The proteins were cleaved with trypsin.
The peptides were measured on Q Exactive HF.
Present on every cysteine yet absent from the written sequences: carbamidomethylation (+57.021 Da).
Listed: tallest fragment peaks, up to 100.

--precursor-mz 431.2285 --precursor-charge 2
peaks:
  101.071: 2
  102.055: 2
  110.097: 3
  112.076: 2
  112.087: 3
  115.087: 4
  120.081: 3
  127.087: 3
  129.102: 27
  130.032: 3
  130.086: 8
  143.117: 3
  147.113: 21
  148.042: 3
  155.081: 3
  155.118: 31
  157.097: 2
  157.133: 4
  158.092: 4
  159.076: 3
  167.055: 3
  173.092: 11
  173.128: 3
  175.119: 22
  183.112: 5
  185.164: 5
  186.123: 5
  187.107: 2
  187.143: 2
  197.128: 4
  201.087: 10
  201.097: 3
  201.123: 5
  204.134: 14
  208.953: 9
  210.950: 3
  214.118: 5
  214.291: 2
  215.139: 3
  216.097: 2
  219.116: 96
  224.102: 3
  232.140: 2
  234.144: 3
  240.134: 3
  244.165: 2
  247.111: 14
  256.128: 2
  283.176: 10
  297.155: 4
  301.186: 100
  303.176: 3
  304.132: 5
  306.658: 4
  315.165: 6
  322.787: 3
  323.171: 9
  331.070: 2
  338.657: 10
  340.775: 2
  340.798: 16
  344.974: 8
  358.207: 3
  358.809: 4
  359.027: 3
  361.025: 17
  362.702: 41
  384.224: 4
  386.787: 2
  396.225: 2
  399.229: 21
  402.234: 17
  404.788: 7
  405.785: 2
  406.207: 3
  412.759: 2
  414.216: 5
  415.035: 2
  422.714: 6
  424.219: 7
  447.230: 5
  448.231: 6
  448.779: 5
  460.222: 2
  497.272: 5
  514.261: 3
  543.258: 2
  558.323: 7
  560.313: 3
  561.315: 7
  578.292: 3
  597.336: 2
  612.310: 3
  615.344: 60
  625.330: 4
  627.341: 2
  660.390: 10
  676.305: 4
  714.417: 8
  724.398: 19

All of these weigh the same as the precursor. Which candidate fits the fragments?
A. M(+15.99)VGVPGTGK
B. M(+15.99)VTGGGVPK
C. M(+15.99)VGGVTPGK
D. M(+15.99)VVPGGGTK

C. The matched b and y ions number 7 for A, 5 for B, 10 for C and 4 for D.

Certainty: 99%
Identified fragments: y(1) 147.113 | y(2) 204.134 | y(3) 301.186 | y(4) 402.234 | y(6) 558.323 | y(7) 615.344 | y(8) 714.417 | b(2) 247.111 | b(3) 304.132 | b(5) 460.222 | y(1)-H2O 129.102 | y(1)-NH3 130.086 | y(2)-H2O 186.123 | y(2)-NH3 187.107 | y(3)-H2O 283.176 | y(4)-H2O 384.224 | y(7)-H2O 597.336 | b(2)-CH4SO 183.112 | b(3)-CH4SO 240.134 | b(4)-CH4SO 297.155 | b(5)-CH4SO 396.225 | b(6)-CH4SO 497.272 | b(6)-H2O 543.258 | a(2) 219.116 | precursor-CH4SO++ 399.229 | precursor-NH3++ 422.714 | int(PG-CO) 127.087 | int(PG) 155.081 | int(VG) 157.097 | int(VT-CO) 173.128 | int(VT) 201.123 | int(VGG) 214.118 | int(TPG) 256.128 | int(GGVT) 315.165